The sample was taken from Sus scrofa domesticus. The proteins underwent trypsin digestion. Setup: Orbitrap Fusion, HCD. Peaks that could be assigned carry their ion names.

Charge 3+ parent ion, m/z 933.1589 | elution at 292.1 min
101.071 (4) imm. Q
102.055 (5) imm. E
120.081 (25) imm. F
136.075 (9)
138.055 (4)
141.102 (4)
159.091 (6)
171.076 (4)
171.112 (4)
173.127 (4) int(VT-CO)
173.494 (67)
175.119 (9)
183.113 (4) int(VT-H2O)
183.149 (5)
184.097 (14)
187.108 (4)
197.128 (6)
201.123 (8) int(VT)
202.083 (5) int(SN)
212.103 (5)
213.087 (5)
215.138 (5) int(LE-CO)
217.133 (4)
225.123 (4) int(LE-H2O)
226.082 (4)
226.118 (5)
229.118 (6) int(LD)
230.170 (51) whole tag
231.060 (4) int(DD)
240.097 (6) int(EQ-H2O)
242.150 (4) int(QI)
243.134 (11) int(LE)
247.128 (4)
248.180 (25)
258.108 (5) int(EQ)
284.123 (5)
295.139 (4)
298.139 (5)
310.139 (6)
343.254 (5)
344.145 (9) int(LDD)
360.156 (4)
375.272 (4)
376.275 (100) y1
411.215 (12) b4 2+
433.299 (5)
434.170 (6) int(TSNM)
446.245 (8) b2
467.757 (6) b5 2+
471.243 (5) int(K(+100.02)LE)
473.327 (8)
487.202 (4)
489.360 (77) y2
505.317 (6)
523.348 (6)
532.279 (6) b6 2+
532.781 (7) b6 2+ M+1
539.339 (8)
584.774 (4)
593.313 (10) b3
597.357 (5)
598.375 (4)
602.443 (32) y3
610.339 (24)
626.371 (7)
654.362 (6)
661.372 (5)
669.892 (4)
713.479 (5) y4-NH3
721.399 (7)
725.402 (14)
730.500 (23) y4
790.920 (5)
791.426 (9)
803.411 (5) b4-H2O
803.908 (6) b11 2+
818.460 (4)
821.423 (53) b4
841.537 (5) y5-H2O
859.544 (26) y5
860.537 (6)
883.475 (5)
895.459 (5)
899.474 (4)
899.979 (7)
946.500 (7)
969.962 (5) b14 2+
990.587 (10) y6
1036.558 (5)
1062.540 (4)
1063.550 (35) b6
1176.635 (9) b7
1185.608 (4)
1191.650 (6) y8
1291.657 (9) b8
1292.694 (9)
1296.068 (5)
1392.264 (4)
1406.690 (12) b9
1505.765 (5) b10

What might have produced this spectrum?
(+229.16)-SEFK(+100.02)LELDDVTSNMEQIIK(+229.16) (probable)

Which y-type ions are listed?
y1, y2, y3, y4, y5, y6 and y8.

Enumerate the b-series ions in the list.
b2, b3, b4, b5, b6, b7, b8, b9, b10, b11 and b14.

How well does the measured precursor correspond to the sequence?
Referenced to the computed m/z of 933.1576, the error is +1.4 ppm.

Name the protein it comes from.
Myosin-7 (MYH7, P79293), residues 1222 to 1240 (shared; other genes: 17).